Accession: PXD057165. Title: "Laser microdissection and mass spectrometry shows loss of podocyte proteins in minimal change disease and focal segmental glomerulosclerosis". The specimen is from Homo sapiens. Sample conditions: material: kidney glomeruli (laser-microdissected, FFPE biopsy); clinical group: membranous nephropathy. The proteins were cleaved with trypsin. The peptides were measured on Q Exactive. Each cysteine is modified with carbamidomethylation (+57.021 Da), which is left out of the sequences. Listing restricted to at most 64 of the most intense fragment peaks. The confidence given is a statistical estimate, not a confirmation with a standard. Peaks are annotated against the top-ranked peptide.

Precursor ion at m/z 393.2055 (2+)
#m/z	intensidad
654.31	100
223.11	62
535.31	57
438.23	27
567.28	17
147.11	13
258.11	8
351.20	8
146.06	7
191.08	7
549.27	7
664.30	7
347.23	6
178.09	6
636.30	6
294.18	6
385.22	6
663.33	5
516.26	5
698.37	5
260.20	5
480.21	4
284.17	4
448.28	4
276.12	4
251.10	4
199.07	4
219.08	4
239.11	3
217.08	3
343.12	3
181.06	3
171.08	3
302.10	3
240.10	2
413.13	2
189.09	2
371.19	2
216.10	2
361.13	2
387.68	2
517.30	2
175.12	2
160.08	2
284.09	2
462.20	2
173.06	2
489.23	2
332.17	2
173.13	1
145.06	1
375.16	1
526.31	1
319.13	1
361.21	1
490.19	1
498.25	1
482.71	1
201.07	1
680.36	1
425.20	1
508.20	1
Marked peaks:
147.11	y(1)
223.11	a(2)
251.10	b(2)
258.11	int STS-18
260.20	y(2)
276.12	int STS
347.23	y(3)
448.28	y(4)
508.20	b(5)-18
517.30	y(5)-18
535.31	y(5)
680.36	y(6)-18
698.37	y(6)
Suggested sequence: SYSTSLK
Conf.: 99%
Not ruled out: none close
Molecular formula: C34H56N8O13; Precursor error: -0.3 ppm; Matched intensity: 37%; Bond coverage: 6 of 6